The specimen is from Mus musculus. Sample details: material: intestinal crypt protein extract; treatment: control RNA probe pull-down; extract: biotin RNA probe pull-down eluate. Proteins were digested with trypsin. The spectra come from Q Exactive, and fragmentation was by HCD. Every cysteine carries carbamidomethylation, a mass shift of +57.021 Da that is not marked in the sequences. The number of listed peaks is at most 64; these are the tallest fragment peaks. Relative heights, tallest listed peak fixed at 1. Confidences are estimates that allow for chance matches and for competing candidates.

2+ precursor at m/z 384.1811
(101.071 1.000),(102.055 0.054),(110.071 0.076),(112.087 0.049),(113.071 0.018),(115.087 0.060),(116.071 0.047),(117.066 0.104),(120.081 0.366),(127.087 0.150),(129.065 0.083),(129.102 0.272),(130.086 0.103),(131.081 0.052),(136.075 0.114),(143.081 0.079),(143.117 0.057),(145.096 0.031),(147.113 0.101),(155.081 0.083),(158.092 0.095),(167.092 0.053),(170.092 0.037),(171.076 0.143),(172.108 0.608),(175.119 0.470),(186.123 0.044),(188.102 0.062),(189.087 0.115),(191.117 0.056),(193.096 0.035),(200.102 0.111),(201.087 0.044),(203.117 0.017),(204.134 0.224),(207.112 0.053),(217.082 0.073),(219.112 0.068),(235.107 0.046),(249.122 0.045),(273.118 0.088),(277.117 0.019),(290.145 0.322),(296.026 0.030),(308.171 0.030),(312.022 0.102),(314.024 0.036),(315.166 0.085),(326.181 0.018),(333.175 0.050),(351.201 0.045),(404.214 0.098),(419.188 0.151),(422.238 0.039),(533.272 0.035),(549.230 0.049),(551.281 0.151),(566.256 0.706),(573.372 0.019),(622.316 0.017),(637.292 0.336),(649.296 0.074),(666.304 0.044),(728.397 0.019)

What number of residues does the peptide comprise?
7 residues in total.

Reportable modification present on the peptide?
No, none to report.

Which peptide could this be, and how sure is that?
1. TDFAEGK: secure

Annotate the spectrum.
147.113 = y1; 204.134 = y2; 333.175 = y3; 404.214 = y4; 551.281 = y5; 666.304 = y6; 217.082 = b2; 129.102 = y1-18; 130.086 = y1-17; 186.123 = y2-18; 315.166 = y3-18; 533.272 = y5-18; 189.087 = a2; 102.055 = imm. E; 120.081 = imm. F

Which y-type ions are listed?
y1, y2, y3, y4, y5 and y6.

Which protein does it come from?
DnaJ heat shock protein family (Hsp40) member C13 (Dnajc13, D4AFX7), residues 102 to 108.

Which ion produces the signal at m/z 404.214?
That peak, m/z 404.214, is y4: the last 4 residues (AEGK), charge 1+.